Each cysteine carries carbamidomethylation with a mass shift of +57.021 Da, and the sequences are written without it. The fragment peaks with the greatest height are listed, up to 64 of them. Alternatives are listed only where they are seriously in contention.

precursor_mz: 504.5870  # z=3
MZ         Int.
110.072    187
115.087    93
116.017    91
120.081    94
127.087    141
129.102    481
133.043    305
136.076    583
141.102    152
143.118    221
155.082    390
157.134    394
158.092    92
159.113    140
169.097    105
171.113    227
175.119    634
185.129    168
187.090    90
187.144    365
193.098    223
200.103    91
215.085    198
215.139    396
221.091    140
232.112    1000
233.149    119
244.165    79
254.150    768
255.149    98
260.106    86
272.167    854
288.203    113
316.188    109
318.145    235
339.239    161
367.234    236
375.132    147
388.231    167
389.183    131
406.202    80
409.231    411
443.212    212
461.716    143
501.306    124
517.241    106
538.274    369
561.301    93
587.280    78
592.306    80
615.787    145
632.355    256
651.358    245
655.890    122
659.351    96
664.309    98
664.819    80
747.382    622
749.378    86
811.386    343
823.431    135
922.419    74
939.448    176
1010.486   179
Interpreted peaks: 175.119 = y1 +R | 409.231 = y3 +HP | 538.274 = y4 +E | 651.358 = y5 +L | 811.386 = y6 +C | 406.202 = y6^2 | 939.448 = y7 +Q | 1010.486 = y8 +A | 587.280 = y9^2 +Y | 615.787 = y10^2 +G | 664.309 = y11^2 +P | 443.212 = y11^3 | 185.129 = b2 +LA | 158.092 = y1-17 | 255.149 = y2-17 | 922.419 = y7-17 | 461.716 = y7-17^2 | 157.134 = a2 | 318.145 = internal PGY | 389.183 = internal APGY | 517.241 = internal PGYAQ | 110.072 = H immonium | 133.043 = C(cam) immonium | 136.076 = Y immonium
Best match: LAPGYAQCLEHPR
How sure: 99%
Chemical formula: C66H102N20O19S
Monoisotopic mass: 1510.7351 Da
Precursor mass error: +2.7 ppm
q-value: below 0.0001
Protein: Gfo/Idh/MocA family oxidoreductase (OGH68_05350, A0ABY6I4L9)
Protein positions: 125-137
Organism: Streptomyces peucetius
Probably co-isolated: CVDMIVNR, charge 2, m/z 503.74; its peaks: 260.106 = b2 | 375.132 = b3 | 388.231 = y3 | 632.355 = y5 | 747.382 = y6

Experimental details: The material is from Streptomyces peucetius subsp. caesius. Proteolysis was carried out with trypsin. For these measurements the instrument was Q Exactive HF and fragmentation was done by HCD.